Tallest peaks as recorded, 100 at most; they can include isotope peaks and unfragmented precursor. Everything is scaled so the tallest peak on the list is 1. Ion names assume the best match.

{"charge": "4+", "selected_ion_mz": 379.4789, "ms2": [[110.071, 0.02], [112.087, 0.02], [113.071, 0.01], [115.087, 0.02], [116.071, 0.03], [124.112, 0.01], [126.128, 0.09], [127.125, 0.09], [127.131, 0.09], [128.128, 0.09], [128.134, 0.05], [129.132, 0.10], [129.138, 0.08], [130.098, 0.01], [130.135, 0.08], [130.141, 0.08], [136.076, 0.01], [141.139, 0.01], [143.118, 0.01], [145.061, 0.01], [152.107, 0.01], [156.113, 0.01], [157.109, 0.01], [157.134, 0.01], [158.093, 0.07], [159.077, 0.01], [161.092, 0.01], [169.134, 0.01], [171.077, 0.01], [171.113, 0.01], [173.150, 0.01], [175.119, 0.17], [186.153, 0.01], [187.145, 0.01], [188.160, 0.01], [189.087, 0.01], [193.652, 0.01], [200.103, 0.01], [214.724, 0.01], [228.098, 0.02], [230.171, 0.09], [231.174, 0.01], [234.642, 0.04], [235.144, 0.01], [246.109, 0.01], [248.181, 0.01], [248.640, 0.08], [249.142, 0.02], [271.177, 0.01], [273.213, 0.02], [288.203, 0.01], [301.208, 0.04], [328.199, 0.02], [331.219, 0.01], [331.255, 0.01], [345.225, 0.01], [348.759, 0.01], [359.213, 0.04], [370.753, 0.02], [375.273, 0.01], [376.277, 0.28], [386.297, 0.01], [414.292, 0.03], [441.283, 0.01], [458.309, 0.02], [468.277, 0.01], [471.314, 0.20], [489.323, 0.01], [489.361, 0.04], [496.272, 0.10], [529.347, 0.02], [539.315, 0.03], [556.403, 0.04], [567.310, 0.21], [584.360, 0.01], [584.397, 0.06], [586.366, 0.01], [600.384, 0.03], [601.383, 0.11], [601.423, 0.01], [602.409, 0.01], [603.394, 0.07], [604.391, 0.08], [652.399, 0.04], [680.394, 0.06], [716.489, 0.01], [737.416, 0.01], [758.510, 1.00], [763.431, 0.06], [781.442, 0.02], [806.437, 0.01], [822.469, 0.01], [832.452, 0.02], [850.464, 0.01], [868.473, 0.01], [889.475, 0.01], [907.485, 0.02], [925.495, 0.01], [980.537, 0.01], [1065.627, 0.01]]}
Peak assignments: 376.277: y1, 489.361: y2, 359.213: b1, 496.272: b2, 248.640: b2++, 567.310: b3, 680.394: b4, 781.442: b5, 868.473: b6, 925.495: b7, 763.431: b5-H2O, 850.464: b6-H2O, 907.485: b7-H2O, 331.219: a1, 468.277: a2, 539.315: a3, 652.399: a4, 228.098: int(TSG-H2O), 246.109: int(TSG), 110.071: Imm-H, 230.171: tag ion, 126.128: reporter, 127.125: reporter, 127.131: reporter, 128.128: reporter, 128.134: reporter, 129.132: reporter, 129.138: reporter, 130.135: reporter, 130.141: reporter, 231.174: tag ion iso1, 249.142: b2++ iso1
Best candidate: [TMT6plex]-EHALTSGTIK[TMT6plex]
Confidence in the match: confident
Competing matches: none close
Molecular formula: C61[13C]8H117N15[15N]2O20
Calculated monoisotopic mass: 1513.8870 Da
Precursor mass error: -0.3 ppm
Explained intensity: 44%
Source protein: Elongin-C (ELOC, Q15369)
Location: 34-43
Organism: Homo sapiens
Precursor neutral mass: 1513.886 Da
Order not shown by the fragments: none

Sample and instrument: Sample organism: Homo sapiens. Conditions of this sample: strain: iPSC line with NKX2-1 GFP and SFTPC tdTomato reporters; material: iPSC-derived alveolar epithelial type 2 cells; genotype: doxycycline-inducible KRAS G12D in AAVS1; extract: whole proteome; tmt mix: doxycycline vs vehicle. Cleaved with trypsin. MS instrument: Q Exactive HF-X. Fragments with a clear isotope pattern were recalculated as singly charged ions.